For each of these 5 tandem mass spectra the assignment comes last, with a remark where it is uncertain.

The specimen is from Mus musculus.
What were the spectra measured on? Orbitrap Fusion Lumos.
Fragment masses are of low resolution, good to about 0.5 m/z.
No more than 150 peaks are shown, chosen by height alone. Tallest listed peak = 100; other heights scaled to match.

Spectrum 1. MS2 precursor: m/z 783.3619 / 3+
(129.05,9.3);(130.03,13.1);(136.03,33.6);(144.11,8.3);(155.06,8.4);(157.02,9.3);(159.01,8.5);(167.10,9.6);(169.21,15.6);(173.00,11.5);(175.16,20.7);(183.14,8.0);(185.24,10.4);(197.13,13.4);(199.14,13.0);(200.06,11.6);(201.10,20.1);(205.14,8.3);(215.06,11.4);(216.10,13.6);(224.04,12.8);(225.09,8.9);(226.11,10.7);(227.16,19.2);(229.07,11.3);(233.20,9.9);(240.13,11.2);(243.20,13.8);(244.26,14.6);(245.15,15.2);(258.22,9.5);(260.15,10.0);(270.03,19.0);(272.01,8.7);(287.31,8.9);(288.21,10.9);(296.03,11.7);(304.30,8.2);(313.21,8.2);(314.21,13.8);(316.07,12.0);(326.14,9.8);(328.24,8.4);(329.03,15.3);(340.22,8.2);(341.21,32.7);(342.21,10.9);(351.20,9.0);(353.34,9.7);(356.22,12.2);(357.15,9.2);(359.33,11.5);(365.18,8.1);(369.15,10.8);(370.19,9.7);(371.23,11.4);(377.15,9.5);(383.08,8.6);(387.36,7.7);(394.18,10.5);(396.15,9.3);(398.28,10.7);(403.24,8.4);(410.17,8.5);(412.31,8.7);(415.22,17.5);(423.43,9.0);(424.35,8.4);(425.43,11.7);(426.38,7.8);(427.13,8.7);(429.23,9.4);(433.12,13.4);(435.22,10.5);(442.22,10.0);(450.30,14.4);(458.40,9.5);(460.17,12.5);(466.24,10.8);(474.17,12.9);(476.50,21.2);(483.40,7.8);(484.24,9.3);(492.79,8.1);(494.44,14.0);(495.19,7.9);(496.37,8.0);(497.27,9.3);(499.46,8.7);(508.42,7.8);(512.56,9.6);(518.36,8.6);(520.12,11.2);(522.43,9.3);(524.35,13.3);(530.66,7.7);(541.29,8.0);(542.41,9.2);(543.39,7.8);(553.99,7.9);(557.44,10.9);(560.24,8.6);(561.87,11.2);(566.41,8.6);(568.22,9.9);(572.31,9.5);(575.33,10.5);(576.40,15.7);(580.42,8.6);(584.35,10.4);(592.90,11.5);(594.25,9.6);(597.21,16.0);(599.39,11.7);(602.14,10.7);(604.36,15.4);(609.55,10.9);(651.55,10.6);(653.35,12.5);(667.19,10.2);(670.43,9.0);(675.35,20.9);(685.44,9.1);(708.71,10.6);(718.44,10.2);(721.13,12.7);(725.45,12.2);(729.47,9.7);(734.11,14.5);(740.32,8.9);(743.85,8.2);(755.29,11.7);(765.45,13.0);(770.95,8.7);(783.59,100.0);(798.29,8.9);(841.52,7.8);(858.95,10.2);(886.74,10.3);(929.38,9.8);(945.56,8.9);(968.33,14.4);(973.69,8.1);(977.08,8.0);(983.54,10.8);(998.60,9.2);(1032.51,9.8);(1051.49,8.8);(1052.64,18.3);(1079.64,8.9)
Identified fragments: 175.16 [y_1 +R], 288.21 [y_2 +L], 675.35 [y_11 2+], 497.27 [b_5], 313.21 [b_3 or b_7 2+]
Matches:
- KIAALAGCK(ac)TT(ph)T(ph)SAAMVHCLR: tentative, 60%

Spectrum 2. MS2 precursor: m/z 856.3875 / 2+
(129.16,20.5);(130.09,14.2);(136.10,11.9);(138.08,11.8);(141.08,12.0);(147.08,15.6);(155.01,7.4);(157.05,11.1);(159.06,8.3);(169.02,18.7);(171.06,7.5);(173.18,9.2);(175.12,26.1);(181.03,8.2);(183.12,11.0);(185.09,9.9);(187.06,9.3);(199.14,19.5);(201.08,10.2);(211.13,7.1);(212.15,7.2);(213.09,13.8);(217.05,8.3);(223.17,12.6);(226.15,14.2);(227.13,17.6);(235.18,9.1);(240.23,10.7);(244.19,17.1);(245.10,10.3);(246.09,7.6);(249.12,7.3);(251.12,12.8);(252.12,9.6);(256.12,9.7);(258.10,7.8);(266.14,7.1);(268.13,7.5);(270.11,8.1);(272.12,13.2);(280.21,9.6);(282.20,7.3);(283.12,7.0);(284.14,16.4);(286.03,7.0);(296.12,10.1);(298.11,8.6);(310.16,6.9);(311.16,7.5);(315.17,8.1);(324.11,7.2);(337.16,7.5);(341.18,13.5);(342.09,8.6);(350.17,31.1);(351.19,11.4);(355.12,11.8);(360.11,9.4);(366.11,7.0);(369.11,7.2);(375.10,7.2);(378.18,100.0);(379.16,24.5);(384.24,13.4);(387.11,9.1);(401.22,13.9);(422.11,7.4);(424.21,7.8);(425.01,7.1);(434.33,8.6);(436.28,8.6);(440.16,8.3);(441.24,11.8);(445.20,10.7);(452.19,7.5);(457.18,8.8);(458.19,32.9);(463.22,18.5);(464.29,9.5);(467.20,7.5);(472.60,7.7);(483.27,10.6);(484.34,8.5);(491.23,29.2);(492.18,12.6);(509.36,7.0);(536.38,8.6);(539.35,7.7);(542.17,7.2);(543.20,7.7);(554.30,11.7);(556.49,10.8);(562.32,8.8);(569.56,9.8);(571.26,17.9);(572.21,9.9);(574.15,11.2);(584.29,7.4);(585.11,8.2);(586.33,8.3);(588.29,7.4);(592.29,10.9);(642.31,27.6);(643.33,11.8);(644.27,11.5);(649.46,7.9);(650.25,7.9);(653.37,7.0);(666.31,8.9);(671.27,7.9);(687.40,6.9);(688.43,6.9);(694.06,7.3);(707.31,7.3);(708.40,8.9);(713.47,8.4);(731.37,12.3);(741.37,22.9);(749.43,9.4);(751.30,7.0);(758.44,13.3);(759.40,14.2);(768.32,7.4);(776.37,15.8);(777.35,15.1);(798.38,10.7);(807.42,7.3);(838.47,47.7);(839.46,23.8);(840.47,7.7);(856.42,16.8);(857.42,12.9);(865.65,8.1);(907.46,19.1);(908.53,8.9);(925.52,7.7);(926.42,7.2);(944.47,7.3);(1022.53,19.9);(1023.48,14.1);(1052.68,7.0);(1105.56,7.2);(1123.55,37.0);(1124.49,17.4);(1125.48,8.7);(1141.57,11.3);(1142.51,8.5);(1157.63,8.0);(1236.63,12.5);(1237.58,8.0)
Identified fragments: 175.12 [y_1 +R], 401.22 [y_3 +PE], 458.19 [y_4 +G], 571.26 [y_5 +L], 642.31 [y_6 +A], 741.37 [y_7 +V], 838.47 [y_8 +P], 378.18 [b_3 +(-nh3)-QEH], 491.23 [b_4 +L], 592.29 [b_5 +T], 707.31 [b_6 +D], 157.05 [y_1-H2O], 286.03 [y_2-H2O], 440.16 [y_4-H2O], 554.30 [y_5-NH3], 907.46 [y_9-H3PO4], 1022.53 [y_10-H3PO4], 1123.55 [y_11-H3PO4], 1236.63 [y_12-H3PO4], 687.40 [y_13-H3PO4 2+], 360.11 [b_3-H2O], 574.15 [b_5-H2O], 776.37 [b_7-H3PO4], 213.09 [a_2], 350.17 [a_3], 463.22 [a_4], 379.16 [b_3 iso1], 492.18 [b_4 iso1], 643.33 [y_6 iso1], 839.46 [y_8 iso1], 908.53 [y_9-H3PO4 iso1], 1023.48 [y_10-H3PO4 iso1], 1124.49 [y_11-H3PO4 iso1]
Matches:
- (-nh3)-QEHLTDS(ph)PVALGPER: fairly confident, 90%
- (-nh3)-QEHLT(ph)DSPVALGPER: doubtful, 10%
The fragments leave the site open.
Cleavages seen: 11 of 14
Residues the ladder does not order: Q1-H3, P13-E14

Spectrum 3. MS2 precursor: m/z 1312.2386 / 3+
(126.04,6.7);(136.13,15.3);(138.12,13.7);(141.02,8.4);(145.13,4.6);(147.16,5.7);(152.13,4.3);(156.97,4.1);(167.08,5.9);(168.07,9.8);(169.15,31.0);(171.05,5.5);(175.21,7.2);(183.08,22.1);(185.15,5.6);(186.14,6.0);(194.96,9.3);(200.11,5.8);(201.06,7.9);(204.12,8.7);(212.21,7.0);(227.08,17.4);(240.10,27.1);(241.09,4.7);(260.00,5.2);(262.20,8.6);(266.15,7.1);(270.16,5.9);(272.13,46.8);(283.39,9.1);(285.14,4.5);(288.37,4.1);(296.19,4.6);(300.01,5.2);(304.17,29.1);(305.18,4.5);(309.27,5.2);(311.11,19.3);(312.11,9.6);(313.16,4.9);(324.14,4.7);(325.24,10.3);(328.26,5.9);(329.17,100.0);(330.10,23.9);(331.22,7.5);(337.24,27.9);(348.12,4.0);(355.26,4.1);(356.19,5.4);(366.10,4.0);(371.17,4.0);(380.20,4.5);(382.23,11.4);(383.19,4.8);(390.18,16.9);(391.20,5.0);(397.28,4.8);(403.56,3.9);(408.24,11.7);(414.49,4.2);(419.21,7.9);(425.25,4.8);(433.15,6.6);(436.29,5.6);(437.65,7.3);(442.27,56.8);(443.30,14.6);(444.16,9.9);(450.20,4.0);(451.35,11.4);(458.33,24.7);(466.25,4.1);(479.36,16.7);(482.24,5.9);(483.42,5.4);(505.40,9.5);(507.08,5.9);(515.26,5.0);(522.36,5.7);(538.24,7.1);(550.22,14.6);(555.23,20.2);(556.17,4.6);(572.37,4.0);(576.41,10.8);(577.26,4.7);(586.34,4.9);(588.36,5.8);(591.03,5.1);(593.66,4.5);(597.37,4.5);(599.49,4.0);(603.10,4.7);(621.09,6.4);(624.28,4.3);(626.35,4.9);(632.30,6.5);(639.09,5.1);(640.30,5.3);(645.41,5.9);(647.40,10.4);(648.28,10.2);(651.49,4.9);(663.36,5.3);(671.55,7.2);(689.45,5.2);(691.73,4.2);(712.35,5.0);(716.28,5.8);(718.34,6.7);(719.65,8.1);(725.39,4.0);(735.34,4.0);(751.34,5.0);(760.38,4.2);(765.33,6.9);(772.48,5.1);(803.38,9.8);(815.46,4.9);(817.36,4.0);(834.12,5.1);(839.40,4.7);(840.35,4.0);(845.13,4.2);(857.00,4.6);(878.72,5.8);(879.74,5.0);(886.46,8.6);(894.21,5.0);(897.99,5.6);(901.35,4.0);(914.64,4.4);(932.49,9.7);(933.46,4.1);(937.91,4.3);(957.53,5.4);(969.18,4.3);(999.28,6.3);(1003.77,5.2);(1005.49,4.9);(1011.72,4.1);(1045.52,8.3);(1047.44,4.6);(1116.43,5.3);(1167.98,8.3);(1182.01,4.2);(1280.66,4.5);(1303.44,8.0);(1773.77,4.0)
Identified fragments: none
Matches: no confident match

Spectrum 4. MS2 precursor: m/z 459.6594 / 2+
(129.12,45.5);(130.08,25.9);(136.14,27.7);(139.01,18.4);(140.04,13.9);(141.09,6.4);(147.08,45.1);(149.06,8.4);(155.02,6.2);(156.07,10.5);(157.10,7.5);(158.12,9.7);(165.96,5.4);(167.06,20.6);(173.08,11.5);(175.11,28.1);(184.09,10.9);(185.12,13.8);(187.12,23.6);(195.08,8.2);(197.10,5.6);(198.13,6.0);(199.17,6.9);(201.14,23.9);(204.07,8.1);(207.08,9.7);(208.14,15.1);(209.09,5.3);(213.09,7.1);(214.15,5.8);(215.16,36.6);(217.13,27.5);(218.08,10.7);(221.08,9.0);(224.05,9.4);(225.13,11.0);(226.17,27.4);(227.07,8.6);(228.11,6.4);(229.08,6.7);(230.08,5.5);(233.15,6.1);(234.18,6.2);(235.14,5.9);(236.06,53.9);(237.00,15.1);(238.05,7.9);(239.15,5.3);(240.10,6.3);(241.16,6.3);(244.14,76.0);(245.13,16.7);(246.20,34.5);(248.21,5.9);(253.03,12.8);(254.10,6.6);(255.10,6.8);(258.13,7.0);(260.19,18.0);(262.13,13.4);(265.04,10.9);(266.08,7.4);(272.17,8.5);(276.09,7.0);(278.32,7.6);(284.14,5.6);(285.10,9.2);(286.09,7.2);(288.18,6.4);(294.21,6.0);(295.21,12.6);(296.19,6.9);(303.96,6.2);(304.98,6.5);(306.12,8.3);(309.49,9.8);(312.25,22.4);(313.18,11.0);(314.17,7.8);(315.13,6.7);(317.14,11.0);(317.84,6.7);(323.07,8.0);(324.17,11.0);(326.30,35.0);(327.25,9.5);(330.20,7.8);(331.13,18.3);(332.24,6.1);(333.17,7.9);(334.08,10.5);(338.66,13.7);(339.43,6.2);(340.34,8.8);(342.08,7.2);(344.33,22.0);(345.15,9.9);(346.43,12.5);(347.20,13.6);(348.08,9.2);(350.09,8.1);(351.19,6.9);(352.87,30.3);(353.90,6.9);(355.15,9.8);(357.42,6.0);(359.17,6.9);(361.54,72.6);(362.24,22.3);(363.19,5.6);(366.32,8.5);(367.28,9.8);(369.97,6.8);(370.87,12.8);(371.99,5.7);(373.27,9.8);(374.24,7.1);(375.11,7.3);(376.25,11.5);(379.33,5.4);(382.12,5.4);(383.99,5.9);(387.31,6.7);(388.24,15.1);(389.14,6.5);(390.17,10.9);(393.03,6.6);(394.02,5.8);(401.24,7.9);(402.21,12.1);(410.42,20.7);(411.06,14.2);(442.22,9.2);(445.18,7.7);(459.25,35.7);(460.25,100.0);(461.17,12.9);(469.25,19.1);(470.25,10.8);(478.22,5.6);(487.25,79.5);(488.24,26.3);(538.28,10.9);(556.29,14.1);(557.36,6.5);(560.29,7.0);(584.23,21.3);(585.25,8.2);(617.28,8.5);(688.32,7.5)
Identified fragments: none
Matches: not identified

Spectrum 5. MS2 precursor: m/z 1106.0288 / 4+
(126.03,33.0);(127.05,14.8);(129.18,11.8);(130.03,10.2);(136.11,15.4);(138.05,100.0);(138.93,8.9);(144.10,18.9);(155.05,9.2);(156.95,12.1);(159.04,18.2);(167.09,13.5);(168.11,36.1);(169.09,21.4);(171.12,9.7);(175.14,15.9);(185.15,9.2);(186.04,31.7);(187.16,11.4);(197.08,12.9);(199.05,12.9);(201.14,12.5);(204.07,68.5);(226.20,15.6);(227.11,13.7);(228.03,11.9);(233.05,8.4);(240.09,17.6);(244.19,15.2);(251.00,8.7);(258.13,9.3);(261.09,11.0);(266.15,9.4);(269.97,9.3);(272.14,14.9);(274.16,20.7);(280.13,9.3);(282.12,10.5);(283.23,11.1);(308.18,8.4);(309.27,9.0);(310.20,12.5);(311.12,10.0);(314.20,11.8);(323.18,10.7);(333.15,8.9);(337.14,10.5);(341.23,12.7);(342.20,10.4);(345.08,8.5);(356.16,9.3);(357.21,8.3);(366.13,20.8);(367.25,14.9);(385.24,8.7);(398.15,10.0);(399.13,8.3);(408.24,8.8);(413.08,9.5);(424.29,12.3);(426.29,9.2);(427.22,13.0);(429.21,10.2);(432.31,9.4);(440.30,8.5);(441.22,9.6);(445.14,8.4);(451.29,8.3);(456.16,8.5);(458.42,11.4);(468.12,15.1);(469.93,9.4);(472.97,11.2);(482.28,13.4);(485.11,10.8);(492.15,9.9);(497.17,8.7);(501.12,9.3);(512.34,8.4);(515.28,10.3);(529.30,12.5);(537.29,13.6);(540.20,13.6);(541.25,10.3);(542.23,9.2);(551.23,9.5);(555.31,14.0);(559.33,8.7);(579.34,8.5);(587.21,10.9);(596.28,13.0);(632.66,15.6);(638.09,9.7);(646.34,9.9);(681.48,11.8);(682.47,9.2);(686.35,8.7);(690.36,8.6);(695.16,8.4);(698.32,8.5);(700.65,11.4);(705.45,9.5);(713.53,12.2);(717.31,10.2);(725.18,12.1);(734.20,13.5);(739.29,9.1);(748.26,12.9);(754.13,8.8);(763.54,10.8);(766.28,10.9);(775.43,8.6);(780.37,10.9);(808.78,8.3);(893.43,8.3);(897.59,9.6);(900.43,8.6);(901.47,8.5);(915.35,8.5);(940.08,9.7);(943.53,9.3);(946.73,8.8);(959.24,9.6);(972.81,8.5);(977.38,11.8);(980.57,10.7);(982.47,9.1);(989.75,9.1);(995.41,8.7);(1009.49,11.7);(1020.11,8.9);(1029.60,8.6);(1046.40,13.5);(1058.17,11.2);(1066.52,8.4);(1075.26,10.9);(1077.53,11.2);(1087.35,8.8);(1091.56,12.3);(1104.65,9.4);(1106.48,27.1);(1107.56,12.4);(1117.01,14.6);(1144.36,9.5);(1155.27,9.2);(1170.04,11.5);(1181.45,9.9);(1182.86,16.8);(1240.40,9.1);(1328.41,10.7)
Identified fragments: none
Matches: unassigned